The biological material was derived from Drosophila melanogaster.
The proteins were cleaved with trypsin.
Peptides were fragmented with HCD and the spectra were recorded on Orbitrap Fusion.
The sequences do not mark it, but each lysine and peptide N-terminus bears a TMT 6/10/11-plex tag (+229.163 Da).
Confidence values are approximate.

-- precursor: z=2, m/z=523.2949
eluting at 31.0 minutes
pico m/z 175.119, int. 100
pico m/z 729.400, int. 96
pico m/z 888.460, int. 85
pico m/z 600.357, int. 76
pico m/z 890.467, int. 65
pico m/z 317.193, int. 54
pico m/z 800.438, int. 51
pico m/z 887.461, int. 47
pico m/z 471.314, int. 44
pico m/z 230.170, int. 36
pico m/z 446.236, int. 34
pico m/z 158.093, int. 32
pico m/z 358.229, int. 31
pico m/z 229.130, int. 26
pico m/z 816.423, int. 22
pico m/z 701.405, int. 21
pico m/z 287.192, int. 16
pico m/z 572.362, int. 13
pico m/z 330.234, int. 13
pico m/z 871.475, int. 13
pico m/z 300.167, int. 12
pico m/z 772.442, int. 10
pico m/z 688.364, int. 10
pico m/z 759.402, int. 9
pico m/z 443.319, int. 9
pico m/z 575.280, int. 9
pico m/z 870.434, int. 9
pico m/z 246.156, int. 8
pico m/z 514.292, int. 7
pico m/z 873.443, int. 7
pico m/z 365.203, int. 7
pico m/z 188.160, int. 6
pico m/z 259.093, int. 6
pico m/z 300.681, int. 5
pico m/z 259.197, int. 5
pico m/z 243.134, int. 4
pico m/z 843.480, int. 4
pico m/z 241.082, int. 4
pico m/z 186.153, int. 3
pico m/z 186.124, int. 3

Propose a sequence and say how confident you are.
  GALEEAAR [confident]

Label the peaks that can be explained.
158.093 [y(1)-NH3], 175.119 [y(1)], 229.130 [y(2)-NH3], 230.170 [cleaved tag], 241.082 [int(EE-H2O)], 243.134 [int(LE)], 246.156 [y(2)], 259.093 [int(EE)], 259.197 [a(1)], 287.192 [b(1)], 300.167 [y(3)-NH3], 317.193 [y(3)], 330.234 [a(2)], 358.229 [b(2)], 443.319 [a(3)], 446.236 [y(4)], 471.314 [b(3)], 514.292 [precursor-H2O++], 572.362 [a(4)], 575.280 [y(5)], 600.357 [b(4)], 688.364 [y(6)], 701.405 [a(5)], 729.400 [b(5)], 759.402 [y(7)], 772.442 [a(6)], 800.438 [b(6)], 843.480 [a(7)], 871.475 [b(7)]

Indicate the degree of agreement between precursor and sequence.
The calculated m/z is 523.2956, so the error is -1.4 ppm.